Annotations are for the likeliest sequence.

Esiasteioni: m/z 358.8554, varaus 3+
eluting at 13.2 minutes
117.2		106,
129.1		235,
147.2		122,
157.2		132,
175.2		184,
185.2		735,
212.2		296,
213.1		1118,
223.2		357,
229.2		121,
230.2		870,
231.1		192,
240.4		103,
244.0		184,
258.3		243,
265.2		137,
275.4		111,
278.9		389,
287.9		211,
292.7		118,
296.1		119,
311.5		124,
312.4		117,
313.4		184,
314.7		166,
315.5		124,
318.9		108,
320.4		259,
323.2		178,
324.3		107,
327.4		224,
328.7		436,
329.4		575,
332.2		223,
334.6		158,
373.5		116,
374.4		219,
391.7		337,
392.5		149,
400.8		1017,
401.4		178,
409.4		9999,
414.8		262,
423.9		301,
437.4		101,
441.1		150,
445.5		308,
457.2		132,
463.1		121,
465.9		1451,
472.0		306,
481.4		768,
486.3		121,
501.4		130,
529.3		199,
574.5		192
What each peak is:
| m/z | ion |
|---|---|
| 374.4 | y3+ +VKK |
| 445.5 | y4+ +A |
| 223.2 | y4++ |
| 287.9 | y5++ +E |
| 409.4 | y7++ +NE |
| 465.9 | y8++ +L |
| 230.2 | a2+ |
Interpretation: [Carbamidomethyl]-SLNEEAVKK
Probability correct: 0.70
Runners-up: n/a
Observed mass: 1073.544 Da

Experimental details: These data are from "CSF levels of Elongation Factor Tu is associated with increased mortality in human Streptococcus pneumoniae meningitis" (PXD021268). Taxonomy: Homo sapiens. Experimental condition: material: cerebrospinal fluid; clinical group: pneumococcal meningitis; time: hospital admission, before antibiotics. The sample was digested using trypsin. Acquisition: CID on LTQ Orbitrap. Fragments were measured at unit resolution, so match them within 0.5 m/z.